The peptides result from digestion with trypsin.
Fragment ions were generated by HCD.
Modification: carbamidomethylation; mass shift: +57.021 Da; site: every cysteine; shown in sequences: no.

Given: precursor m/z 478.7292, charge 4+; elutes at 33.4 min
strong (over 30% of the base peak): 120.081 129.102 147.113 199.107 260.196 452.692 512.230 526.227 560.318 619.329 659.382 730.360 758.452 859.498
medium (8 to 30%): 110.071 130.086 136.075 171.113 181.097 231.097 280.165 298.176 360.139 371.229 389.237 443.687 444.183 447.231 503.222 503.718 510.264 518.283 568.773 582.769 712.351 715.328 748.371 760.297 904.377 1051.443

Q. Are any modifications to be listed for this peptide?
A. No, nothing to report.

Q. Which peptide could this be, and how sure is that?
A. {"KYDTDHSGFIETEELK": "99%"}

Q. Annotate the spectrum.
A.
ion	m/z
y1	147.11
y2	260.20
y3	389.24
y4	518.28
y5	619.33
y6	748.37
b8	904.38
b8^2	452.69
b9	1051.44
b9^2	526.23
b10^2	582.77
y1-18	129.10
y1-17	130.09
y3-18	371.23
y6-18	730.36
b8-18^2	443.69
b8-17^2	444.18
int. ET	231.10
int. ETE	360.14
immonium H	110.07
immonium F	120.08
immonium Y	136.08